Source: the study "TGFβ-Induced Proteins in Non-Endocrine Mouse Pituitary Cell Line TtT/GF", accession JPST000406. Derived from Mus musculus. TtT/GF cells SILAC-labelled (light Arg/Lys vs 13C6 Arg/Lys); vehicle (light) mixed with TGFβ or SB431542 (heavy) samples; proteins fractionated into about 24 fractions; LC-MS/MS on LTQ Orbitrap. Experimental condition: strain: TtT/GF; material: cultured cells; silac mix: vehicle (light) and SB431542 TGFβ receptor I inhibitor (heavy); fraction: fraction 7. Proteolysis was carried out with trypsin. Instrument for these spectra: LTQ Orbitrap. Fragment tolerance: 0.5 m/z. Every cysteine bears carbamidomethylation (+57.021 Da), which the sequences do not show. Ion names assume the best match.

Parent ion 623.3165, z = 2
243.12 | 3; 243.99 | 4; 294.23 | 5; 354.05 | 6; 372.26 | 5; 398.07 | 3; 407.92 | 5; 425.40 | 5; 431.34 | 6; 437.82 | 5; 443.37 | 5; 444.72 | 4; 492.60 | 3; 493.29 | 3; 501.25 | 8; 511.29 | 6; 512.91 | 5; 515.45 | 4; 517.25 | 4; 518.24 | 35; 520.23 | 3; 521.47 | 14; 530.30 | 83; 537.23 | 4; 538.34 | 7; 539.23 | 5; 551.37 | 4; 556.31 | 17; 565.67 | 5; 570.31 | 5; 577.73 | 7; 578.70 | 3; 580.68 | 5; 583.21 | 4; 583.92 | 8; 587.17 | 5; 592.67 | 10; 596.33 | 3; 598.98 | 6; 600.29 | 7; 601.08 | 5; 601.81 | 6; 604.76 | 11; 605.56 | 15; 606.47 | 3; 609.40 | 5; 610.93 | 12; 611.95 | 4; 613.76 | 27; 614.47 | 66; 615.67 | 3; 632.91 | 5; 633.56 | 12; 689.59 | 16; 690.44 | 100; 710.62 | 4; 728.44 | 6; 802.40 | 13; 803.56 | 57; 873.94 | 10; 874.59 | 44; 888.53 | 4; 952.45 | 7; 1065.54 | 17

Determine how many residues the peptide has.
Its length is 12 residues.

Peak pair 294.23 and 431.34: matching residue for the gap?
Difference 137.11, in line with histidine (H) (residue mass 137.06).

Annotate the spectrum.
294.23 y2, 431.34 y3, 518.24 y4, 633.56 y5, 690.44 y6, 803.56 y7, 874.59 y8, 437.82 y8^2+, 530.30 y10^2+, 372.26 b4, 443.37 b5, 556.31 b6, 728.44 b8, 952.45 b10, 1065.54 b11, 521.47 y10-H2O^2+, 538.34 b6-H2O, 596.33 b7-NH3, 614.47 precursor-H2O^2+

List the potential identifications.
ADGQALGDSHLR[Label:13C(6)], probability 0.99

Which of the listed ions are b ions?
b4, b5, b6, b8, b10 and b11.